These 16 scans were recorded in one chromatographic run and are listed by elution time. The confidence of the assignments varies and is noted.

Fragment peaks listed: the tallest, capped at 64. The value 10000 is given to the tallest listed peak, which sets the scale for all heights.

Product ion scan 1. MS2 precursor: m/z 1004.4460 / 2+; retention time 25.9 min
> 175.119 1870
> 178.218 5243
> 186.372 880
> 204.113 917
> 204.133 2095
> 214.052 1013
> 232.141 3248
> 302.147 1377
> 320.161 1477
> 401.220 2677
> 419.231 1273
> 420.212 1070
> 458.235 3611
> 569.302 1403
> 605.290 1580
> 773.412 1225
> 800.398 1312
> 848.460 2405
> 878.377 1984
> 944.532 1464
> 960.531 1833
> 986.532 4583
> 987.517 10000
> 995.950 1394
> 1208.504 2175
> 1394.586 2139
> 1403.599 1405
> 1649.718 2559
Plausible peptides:
- KTEPSAWSQDTGDANTN(deam)GK - favoured
- KTEPSAWSQDTGDAN(deam)TNGK - outside chance
The fragments leave the site open.
Organism: Homo sapiens
Ions assigned (top candidate): 204.133 [y_2]; 420.212 [y_4]; 605.290 [y_6]; 878.377 [y_9]; 1208.504 [y_12]; 1394.586 [y_13]; 1649.718 [y_16]; 800.398 [b_7]; 1403.599 [b_13]; 995.950 [parent-NH3^2]

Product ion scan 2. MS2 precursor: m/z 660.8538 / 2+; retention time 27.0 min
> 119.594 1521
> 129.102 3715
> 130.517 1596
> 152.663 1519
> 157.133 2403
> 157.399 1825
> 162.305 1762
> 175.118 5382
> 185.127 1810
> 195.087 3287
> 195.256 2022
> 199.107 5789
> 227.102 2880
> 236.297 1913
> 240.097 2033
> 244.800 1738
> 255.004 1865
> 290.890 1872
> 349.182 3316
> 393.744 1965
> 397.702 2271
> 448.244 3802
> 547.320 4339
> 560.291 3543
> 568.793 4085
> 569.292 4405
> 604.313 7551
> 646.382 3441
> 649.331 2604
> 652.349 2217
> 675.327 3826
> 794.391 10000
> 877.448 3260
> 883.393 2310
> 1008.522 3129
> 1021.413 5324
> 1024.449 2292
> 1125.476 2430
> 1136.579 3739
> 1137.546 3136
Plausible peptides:
- LAQD(-h2o)GAHVVVSSR - probable
Modifications: dehydration on D4 | Molecular formula: C56H93N19O18 | Calculated monoisotopic mass: 1319.6946 Da | Bond coverage: 8 of 12 | Organism: Homo sapiens
Ions assigned: 175.118 [y_1]; 349.182 [y_3]; 448.244 [y_4]; 547.320 [y_5]; 646.382 [y_6]; 1008.522 [y_10]; 1136.579 [y_11]; 568.793 [y_11^2]; 604.313 [y_12^2]; 185.127 [b_2]; 675.327 [b_7]; 157.133 [a_2]; 652.349 [parent-NH3^2]; 569.292 [y_11^2+i]

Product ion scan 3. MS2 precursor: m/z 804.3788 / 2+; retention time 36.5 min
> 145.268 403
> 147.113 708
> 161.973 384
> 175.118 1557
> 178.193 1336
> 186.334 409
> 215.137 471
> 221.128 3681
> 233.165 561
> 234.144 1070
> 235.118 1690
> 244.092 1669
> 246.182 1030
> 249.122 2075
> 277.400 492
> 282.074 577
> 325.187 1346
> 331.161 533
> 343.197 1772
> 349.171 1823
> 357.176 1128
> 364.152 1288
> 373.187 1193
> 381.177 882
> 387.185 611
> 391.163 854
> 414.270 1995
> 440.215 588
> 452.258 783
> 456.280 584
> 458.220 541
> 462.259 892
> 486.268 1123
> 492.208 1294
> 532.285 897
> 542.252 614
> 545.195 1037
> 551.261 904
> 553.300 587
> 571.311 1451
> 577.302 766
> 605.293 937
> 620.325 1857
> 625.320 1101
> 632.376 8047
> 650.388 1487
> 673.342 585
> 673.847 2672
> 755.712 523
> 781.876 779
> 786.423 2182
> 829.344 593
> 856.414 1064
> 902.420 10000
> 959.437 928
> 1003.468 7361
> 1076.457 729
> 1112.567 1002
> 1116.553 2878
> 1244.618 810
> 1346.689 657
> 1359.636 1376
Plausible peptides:
- TFDQLTPEES(fo)KER - favoured
- TFDQLTPEESK(fo)ER - outside chance
The fragments leave the site open.
Organism: Homo sapiens
Ions assigned (top candidate): 175.118 [y_1]; 902.420 [y_7]; 1003.468 [y_8]; 1116.553 [y_9]; 1244.618 [y_10]; 1359.636 [y_11]; 249.122 [b_2]; 364.152 [b_3]; 492.208 [b_4]; 605.293 [b_5]; 221.128 [a_2]; 325.187 [internal-QLT-H2O]; 343.197 [internal-QLT]; 357.176 [internal-DQL]; 391.163 [internal-FDQ]

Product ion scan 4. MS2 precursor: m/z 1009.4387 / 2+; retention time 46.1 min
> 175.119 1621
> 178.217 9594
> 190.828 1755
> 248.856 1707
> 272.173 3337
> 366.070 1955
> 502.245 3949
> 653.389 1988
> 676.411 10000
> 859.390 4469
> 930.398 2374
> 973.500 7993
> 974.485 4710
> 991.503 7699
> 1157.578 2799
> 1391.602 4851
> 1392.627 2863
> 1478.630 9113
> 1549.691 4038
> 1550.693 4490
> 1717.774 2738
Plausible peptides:
- GDQPAASGDSDDD(-h2o)EPPPLPR - outside chance
- GDQPAASGD(-h2o)SDDDEPPPLPR - outside chance
- GDQPAASGDSD(-h2o)DDEPPPLPR - outside chance
- GDQPAASGDSDD(-h2o)DEPPPLPR - outside chance
The fragments leave the site open.
Ions assigned (top candidate): 175.119 [y_1]; 272.173 [y_2]; 676.411 [y_6]; 1391.602 [y_13]; 1478.630 [y_14]; 1549.691 [y_15]; 1717.774 [y_17]; 859.390 [y_17^2]; 1550.693 [y_15+i]

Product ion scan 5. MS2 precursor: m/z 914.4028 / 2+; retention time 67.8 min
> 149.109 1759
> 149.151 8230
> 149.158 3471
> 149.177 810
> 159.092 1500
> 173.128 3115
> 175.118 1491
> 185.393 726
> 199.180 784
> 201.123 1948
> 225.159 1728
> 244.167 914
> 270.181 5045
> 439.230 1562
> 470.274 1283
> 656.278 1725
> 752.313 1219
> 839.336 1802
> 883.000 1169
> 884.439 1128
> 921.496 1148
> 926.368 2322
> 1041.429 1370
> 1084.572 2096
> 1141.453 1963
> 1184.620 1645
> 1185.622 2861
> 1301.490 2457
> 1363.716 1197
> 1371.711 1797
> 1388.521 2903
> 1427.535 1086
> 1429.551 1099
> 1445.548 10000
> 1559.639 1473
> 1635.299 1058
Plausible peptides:
- VGLIGSC(cam)TNSSYED(-h2o)MGR - favoured
- VGLIGSC(cam)TNSSYE(-h2o)DMGR - outside chance
The fragments leave the site open.
Organism: Homo sapiens
Ions assigned (top candidate): 175.118 [y_1]; 839.336 [y_7]; 926.368 [y_8]; 1141.453 [y_10]; 1301.490 [y_11]; 1388.521 [y_12]; 1445.548 [y_13]; 270.181 [b_3]; 1427.535 [y_13-H2O]

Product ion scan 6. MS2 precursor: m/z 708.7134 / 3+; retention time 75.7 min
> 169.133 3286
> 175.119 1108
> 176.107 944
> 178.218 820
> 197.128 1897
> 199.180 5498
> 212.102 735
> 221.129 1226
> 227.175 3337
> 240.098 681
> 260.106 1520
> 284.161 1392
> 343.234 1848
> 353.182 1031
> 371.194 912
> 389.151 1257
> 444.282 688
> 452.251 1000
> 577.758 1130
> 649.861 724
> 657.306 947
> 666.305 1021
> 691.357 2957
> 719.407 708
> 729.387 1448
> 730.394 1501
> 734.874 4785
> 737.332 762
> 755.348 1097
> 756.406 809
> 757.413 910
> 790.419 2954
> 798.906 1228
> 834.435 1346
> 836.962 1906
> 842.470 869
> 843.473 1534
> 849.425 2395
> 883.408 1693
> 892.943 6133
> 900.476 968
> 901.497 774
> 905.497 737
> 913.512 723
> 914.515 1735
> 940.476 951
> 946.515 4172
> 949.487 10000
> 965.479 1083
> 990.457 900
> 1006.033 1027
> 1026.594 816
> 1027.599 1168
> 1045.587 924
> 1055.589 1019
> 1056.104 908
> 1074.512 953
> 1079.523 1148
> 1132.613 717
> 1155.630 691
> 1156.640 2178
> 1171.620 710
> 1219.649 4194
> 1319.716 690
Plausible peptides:
- LLLSTQPGREEGSPLELER - secure
Modifications: none | Molecular formula: C91H154N26O32 | Calculated monoisotopic mass: 2123.1222 Da | Bond coverage: 9 of 18 | Organism: Homo sapiens
Ions assigned: 175.119 [y_1]; 843.473 [y_7]; 900.476 [y_8]; 734.874 [y_13^2]; 798.906 [y_14^2]; 849.425 [y_15^2]; 892.943 [y_16^2]; 949.487 [y_17^2]; 1006.033 [y_18^2]; 227.175 [b_2]; 940.476 [y_17-H2O^2]; 199.180 [a_2]

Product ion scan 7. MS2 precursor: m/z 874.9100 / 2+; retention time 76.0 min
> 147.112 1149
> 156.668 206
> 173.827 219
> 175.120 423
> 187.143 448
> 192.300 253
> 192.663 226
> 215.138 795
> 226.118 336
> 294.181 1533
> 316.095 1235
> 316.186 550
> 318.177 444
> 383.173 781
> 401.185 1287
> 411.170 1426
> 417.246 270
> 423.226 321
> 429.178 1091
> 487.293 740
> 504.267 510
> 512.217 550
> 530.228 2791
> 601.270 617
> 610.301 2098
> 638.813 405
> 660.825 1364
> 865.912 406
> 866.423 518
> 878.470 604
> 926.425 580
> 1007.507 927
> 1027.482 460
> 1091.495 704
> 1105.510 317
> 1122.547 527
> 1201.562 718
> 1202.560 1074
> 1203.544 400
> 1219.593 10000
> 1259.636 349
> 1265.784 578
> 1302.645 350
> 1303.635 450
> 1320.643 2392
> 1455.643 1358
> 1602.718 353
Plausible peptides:
- C(pyrocam)ATITPDEARVEEFK - favoured
Ions assigned: 147.112 [y_1]; 294.181 [y_2]; 423.226 [y_3]; 878.470 [y_7]; 1007.507 [y_8]; 504.267 [y_8^2]; 1122.547 [y_9]; 1219.593 [y_10]; 610.301 [y_10^2]; 1320.643 [y_11]; 660.825 [y_11^2]; 316.095 [b_3]; 429.178 [b_4]; 530.228 [b_5]; 1455.643 [b_13]; 1602.718 [b_14]; 1105.510 [y_9-NH3]; 1202.560 [y_10-NH3]; 1302.645 [y_11-H2O]; 1303.635 [y_11-NH3]; 411.170 [b_4-H2O]; 512.217 [b_5-H2O]; 401.185 [a_4]; 865.912 [parent-H2O^2]; 187.143 [internal-TI-CO]; 215.138 [internal-TI]; 316.186 [internal-TIT]

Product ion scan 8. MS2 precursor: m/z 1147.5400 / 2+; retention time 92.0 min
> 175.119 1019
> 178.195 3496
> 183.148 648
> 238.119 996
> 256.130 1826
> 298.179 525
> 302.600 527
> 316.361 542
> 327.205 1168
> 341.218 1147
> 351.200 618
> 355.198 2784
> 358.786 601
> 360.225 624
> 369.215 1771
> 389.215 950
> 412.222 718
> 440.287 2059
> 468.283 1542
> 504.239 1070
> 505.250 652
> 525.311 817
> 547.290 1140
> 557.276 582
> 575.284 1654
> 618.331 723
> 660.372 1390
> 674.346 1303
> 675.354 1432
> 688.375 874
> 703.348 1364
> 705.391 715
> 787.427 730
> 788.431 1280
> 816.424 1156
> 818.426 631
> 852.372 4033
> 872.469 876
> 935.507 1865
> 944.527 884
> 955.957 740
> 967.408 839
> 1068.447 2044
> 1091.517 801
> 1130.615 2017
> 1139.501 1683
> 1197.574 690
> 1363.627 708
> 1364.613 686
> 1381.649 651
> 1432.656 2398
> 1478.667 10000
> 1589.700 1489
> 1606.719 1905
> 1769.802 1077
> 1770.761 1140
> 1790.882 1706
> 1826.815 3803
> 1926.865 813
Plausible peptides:
- IPSAVGYQPT(fo)LATDMGTMQER - probable
Modifications: formylation on T10 | Molecular formula: C97H156N26O34S2 | Calculated monoisotopic mass: 2293.0719 Da | Bond coverage: 11 of 20 | Organism: Homo sapiens
Ions assigned: 175.119 [y_1]; 852.372 [y_7]; 967.408 [y_8]; 1068.447 [y_9]; 1139.501 [y_10]; 1478.667 [y_13]; 1606.719 [y_14]; 1769.802 [y_15]; 1826.815 [y_16]; 298.179 [b_3]; 369.215 [b_4]; 468.283 [b_5]; 525.311 [b_6]; 688.375 [b_7]; 816.424 [b_8]; 1589.700 [y_14-NH3]; 351.200 [b_4-H2O]; 183.148 [a_2]; 341.218 [a_4]; 440.287 [a_5]; 660.372 [a_7]; 788.431 [a_8]; 238.119 [internal-PSA-H2O]; 256.130 [internal-PSA]; 355.198 [internal-PSAV]; 412.222 [internal-PSAVG]; 575.284 [internal-PSAVGY]

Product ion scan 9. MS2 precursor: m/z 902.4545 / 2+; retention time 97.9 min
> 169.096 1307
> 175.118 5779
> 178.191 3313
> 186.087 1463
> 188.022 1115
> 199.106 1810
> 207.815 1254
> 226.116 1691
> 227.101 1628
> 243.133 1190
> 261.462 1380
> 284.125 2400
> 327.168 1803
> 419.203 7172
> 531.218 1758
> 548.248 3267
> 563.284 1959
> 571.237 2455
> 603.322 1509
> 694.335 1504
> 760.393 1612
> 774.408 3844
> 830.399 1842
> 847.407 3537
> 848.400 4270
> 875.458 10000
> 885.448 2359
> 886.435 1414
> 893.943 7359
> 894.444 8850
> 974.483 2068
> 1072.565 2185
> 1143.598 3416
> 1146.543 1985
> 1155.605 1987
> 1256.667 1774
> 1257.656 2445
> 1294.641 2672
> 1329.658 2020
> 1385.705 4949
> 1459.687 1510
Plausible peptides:
- RFDEILEASD(-h2o)GIMVAR - outside chance
- RFDEILE(-h2o)ASDGIMVAR - outside chance
- RFDEILEAS(-h2o)DGIMVAR - outside chance
The fragments leave the site open.
Ions assigned (top candidate): 175.118 [y_1]; 1143.598 [y_11]; 1256.667 [y_12]; 1385.705 [y_13]; 419.203 [b_3]; 548.248 [b_4]; 774.408 [b_6]; 974.483 [b_8]; 1459.687 [b_13]; 563.284 [y_11-H2O^2]; 531.218 [b_4-NH3]; 885.448 [b_7-H2O]; 886.435 [b_7-NH3]; 893.943 [parent-NH3^2]; 243.133 [internal-EI]; 894.444 [parent-NH3^2+i]

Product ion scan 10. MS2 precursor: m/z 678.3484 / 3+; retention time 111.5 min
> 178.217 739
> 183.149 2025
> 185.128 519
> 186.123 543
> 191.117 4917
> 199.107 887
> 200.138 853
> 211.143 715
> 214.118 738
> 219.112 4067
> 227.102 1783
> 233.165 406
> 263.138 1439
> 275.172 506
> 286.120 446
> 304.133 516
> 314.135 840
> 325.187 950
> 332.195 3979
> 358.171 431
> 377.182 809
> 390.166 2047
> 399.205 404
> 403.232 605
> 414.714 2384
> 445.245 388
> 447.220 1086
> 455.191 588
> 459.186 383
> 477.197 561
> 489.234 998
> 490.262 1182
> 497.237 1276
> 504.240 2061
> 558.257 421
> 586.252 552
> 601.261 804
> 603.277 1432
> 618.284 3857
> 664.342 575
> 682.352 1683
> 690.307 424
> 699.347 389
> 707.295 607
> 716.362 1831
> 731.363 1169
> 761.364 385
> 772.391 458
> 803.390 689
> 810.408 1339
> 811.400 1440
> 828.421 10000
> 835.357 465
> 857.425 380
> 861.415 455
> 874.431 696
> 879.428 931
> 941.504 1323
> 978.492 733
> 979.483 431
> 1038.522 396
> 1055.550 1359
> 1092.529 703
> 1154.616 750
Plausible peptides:
- AFLASPEYVNLPINGN(deam)GKQ - probable
Modifications: deamidation on N16 | Molecular formula: C92H141N23O29 | Calculated monoisotopic mass: 2032.0266 Da | Bond coverage: 14 of 18 | Organism: Homo sapiens
Ions assigned: 275.172 [y_2]; 447.220 [y_4]; 504.240 [y_5]; 618.284 [y_6]; 731.363 [y_7]; 828.421 [y_8]; 414.714 [y_8^2]; 941.504 [y_9]; 1055.550 [y_10]; 1154.616 [y_11]; 772.391 [y_14^2]; 219.112 [b_2]; 332.195 [b_3]; 403.232 [b_4]; 490.262 [b_5]; 716.362 [b_7]; 879.428 [b_8]; 978.492 [b_9]; 1092.529 [b_10]; 601.261 [y_6-NH3]; 811.400 [y_8-NH3]; 1038.522 [y_10-NH3]; 861.415 [b_8-H2O]; 191.117 [a_2]; 183.149 [internal-LP-CO]; 185.128 [internal-LA]; 186.123 [internal-GK]; 199.107 [internal-PE-CO]; 211.143 [internal-LP]; 214.118 [internal-VN]; 227.102 [internal-PE]; 263.138 [internal-YV]; 314.135 [internal-SPE]; 325.187 [internal-NLP]; 358.171 [internal-GN(deam)GK]; 377.182 [internal-YVN]; 390.166 [internal-PEY]; 477.197 [internal-SPEY]; 489.234 [internal-PEYV]; 497.237 [internal-PINGN(deam)]; 603.277 [internal-PEYVN]

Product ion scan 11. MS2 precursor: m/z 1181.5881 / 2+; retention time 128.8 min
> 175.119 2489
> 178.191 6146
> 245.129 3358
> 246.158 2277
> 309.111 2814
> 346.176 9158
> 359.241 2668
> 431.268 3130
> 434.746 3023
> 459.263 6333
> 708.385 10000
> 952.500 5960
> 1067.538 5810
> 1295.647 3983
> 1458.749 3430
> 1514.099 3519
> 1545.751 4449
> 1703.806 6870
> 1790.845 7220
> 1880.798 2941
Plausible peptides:
- TPFLLSGTSYK(succ)DLMPHDLAR - probable
Modifications: succinylation on K11 | Molecular formula: C106H164N26O33S | Calculated monoisotopic mass: 2361.1675 Da | Bond coverage: 12 of 19 | Organism: Homo sapiens
Ions assigned: 175.119 [y_1]; 246.158 [y_2]; 359.241 [y_3]; 708.385 [y_6]; 952.500 [y_8]; 1545.751 [y_12]; 1703.806 [y_14]; 1790.845 [y_15]; 346.176 [b_3]; 459.263 [b_4]; 1067.538 [b_10]; 1295.647 [b_11]; 431.268 [a_4]; 245.129 [internal-PF]

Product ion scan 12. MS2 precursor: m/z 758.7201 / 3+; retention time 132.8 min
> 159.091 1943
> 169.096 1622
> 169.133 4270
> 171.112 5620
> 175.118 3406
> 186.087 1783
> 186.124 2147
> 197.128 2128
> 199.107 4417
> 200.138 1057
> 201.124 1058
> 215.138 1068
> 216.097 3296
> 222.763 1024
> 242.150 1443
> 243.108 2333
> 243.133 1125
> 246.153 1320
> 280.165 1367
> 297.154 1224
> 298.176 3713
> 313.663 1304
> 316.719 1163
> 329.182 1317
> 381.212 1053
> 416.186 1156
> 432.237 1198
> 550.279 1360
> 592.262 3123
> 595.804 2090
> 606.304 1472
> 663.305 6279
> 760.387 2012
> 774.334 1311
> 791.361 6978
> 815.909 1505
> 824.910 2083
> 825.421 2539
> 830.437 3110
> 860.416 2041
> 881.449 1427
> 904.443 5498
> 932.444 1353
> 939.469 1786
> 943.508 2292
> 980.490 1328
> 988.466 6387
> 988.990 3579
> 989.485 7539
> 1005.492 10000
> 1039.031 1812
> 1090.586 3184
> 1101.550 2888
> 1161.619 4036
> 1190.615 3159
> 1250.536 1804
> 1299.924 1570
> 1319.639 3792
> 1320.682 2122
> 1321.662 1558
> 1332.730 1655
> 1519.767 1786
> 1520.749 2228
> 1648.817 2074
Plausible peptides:
- TPVTNLESLEK(cam)TLQAC(cam)WAR - probable
Modifications: carbamidomethylation on K11 and carbamidomethylation on C16 | Molecular formula: C98H160N28O32S | Calculated monoisotopic mass: 2273.1474 Da | Bond coverage: 15 of 18 | Organism: Homo sapiens
Ions assigned: 175.118 [y_1]; 246.153 [y_2]; 432.237 [y_3]; 592.262 [y_4]; 663.305 [y_5]; 791.361 [y_6]; 904.443 [y_7]; 1005.492 [y_8]; 1190.615 [y_9]; 595.804 [y_9^2]; 1319.639 [y_10]; 1519.767 [y_12]; 760.387 [y_12^2]; 1648.817 [y_13]; 824.910 [y_13^2]; 881.449 [y_14^2]; 988.990 [y_16^2]; 199.107 [b_2]; 298.176 [b_3]; 774.334 [y_6-NH3]; 988.466 [y_8-NH3]; 815.909 [y_13-H2O^2]; 980.490 [y_16-NH3^2]; 280.165 [b_3-H2O]; 381.212 [b_4-H2O]; 171.112 [a_2]; 169.133 [internal-PV-CO]; 197.128 [internal-PV]; 201.124 [internal-VT]; 215.138 [internal-TL]; 216.097 [internal-TN]; 242.150 [internal-LQ]; 243.133 [internal-LE]; 329.182 [internal-TNL]; 159.091 [imm. W]; 989.485 [y_16^2+i]

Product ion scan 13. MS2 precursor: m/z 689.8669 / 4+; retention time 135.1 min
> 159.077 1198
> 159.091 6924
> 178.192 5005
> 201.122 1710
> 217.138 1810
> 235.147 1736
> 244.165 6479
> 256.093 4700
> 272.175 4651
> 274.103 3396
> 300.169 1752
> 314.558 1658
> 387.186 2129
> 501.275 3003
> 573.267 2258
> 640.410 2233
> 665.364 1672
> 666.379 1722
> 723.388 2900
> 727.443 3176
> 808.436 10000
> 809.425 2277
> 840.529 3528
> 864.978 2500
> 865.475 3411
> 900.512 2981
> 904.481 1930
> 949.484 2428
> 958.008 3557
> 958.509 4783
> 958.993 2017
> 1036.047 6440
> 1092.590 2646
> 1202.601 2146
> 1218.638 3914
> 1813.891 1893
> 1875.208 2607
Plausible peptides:
- GTDLWLGVDALGLNIYEKDD(-h2o)KLTPK - outside chance
- GTDLWLGVDALGLNIYEKD(-h2o)DKLTPK - outside chance
- GTDLWLGVDALGLNIYEKDDKLT(-h2o)PK - outside chance
- GTDLWLGVDALGLNIYE(-h2o)KDDKLTPK - outside chance
The fragments leave the site open.
Organism: Homo sapiens
Ions assigned (top candidate): 244.165 [y_2]; 1218.638 [y_10]; 723.388 [y_12^2]; 808.436 [y_14^2]; 864.978 [y_15^2]; 900.512 [y_16^2]; 958.008 [y_17^2]; 1036.047 [y_19^2]; 1092.590 [y_20^2]; 159.077 [b_2]; 274.103 [b_3]; 387.186 [b_4]; 573.267 [b_5]; 666.379 [y_6-NH3]; 949.484 [y_17-NH3^2]; 256.093 [b_3-H2O]; 1813.891 [b_17-NH3]; 272.175 [internal-LW-CO]; 300.169 [internal-LW]; 159.091 [imm. W]; 865.475 [y_15^2+i]; 958.509 [y_17^2+i]

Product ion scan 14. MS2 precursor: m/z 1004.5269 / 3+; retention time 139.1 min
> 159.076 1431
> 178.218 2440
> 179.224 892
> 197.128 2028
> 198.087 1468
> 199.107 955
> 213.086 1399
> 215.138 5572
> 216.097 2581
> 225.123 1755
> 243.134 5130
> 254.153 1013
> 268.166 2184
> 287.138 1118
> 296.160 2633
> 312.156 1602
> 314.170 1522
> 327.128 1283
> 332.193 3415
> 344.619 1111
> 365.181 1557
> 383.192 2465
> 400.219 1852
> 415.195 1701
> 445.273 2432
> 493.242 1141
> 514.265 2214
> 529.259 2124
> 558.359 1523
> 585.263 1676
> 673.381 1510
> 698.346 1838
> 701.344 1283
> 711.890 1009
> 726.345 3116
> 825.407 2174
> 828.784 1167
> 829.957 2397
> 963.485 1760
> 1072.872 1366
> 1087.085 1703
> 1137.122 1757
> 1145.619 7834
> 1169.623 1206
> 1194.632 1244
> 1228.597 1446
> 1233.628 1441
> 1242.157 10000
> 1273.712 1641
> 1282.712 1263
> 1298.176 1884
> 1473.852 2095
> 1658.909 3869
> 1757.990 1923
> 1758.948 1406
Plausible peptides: no reliable match

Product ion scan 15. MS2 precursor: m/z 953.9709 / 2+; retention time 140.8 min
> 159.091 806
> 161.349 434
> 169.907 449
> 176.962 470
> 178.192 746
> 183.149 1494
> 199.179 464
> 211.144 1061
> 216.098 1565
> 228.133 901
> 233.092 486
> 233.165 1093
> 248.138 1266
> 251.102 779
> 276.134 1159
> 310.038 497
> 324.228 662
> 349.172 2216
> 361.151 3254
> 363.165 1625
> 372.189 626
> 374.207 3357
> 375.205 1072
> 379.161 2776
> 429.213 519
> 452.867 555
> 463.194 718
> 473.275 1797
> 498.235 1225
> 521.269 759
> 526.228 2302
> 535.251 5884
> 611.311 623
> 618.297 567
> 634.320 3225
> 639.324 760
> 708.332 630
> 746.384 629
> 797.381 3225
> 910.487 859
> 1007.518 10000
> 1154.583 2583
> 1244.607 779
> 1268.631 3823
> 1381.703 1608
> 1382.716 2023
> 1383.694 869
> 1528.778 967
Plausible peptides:
- YSQFINFPIYVWSS(fo)K - uncertain
- YSQFINFPIYVWS(fo)SK - uncertain
The fragments leave the site open.
Organism: Homo sapiens
Ions assigned (top candidate): 349.172 [y_3]; 535.251 [y_4]; 634.320 [y_5]; 797.381 [y_6]; 1007.518 [y_8]; 1154.583 [y_9]; 1268.631 [y_10]; 1381.703 [y_11]; 1528.778 [y_12]; 251.102 [b_2]; 379.161 [b_3]; 526.228 [b_4]; 233.092 [b_2-H2O]; 361.151 [b_3-H2O]; 498.235 [a_4]; 183.149 [internal-PI-CO]; 211.144 [internal-PI]; 216.098 [internal-SQ]; 228.133 [internal-IN]; 248.138 [internal-QF-CO]; 276.134 [internal-QF]; 363.165 [internal-SQF]; 374.207 [internal-PIY]; 375.205 [internal-FIN]; 473.275 [internal-PIYV]; 746.384 [internal-PIYVWS]; 159.091 [imm. W]; 1382.716 [y_11+i]

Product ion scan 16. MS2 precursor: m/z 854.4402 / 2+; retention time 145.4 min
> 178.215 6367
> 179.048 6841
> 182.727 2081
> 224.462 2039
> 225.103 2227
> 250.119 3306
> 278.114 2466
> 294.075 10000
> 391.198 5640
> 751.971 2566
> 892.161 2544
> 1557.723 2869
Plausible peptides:
- NYLPAINGIVFLVDC(cam) - probable
Modifications: carbamidomethylation on C15 | Molecular formula: C79H122N18O22S | Calculated monoisotopic mass: 1706.8702 Da | Bond coverage: 4 of 14
Ions assigned: 179.048 [y_1]; 294.075 [y_2]; 278.114 [b_2]; 391.198 [b_3]; 250.119 [a_2]

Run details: In terms of species, the sample is from Homo sapiens. Conditions of this sample: material: retinal pigment epithelium, organelle-enriched fraction; clinical group: no AMD (Minnesota Grading System stage 1). The peptides result from digestion with trypsin. Instrument of acquisition: Orbitrap Fusion Lumos.